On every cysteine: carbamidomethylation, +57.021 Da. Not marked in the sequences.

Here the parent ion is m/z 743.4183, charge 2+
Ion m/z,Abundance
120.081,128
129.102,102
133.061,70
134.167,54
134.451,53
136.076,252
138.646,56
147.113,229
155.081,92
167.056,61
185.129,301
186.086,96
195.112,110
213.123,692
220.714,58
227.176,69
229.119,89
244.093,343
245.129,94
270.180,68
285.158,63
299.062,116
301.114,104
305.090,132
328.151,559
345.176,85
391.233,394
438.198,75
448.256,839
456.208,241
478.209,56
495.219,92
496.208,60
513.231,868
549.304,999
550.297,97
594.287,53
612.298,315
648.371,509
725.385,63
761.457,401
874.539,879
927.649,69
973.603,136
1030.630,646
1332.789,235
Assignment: [+27.9949]-ALDQGVLLVTGPFK, probability 0.75; other, probability 0.25
Ions assigned:
- y5, 549.304
- y8, 874.539
- b5, 513.231
- y4, 448.256
- b2, 213.123
- y10, 1030.630
- b3, 328.151
- y6, 648.371
- y7, 761.457
- y3, 391.233
- internal DQ, 244.093
- b6, 612.298
- a2, 185.129
- b4, 456.208
- y1, 147.113
- y9, 973.603
- imm. F, 120.081
- b2-H2O, 195.112
- internal DQG, 301.114
- y1-H2O, 129.102
- internal QG, 186.086
- internal PF, 245.129
- b5-H2O, 495.219
- internal GP, 155.081
- internal LD, 229.119
- b4-H2O, 438.198
- internal LL, 227.176
- internal GVL, 270.180
- internal QGV, 285.158
- b7, 725.385
- b5-NH3, 496.208
- b6-H2O, 594.287

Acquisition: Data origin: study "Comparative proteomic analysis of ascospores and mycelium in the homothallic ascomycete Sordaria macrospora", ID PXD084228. The sample derives from Sordaria macrospora. Conditions of this sample: genotype: wild type; medium: SWG medium. Digest: trypsin. The spectra come from Q Exactive HF, and fragmentation was by HCD.